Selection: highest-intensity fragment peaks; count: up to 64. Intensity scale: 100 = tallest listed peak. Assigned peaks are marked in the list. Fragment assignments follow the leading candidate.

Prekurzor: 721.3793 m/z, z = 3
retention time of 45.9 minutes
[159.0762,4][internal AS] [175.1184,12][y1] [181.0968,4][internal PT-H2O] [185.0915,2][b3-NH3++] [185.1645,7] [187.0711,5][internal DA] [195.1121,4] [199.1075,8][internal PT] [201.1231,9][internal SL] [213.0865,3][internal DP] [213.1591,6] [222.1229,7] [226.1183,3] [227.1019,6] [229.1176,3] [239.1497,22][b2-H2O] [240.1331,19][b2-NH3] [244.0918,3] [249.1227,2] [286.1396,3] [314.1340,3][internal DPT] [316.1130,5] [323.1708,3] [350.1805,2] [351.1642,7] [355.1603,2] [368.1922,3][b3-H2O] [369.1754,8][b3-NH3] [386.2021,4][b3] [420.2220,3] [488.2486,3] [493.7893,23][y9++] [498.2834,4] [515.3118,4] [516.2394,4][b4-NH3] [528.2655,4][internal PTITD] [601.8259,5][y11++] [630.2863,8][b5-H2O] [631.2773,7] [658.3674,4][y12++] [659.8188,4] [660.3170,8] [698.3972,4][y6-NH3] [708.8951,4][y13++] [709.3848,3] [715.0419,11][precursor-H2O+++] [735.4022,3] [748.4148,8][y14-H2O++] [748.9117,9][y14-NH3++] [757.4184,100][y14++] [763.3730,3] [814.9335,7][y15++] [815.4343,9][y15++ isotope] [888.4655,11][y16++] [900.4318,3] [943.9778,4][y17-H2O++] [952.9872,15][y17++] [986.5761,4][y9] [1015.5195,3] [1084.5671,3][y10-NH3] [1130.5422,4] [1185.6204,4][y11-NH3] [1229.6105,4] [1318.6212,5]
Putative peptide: QKEFDPTITDASLSLPSRR selected as M+1 0.90
Modified residues: none; Monoisotopic mass: 2160.1175 Da; Taxon: Homo sapiens; Neutral mass: 2161.116 Da (M+1 peak); Stretches of unproven order: Q1-K2, T9-D10, A11-R18

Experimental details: Taxon: Homo sapiens. Recorded for this sample: clinical group: rheumatoid arthritis; material: CD14+ monocytes; treatment: tocilizumab; time: 4 months; method: LC-MS/MS Q Exactive. Proteins were cut into peptides with trypsin. The fragments were produced by HCD.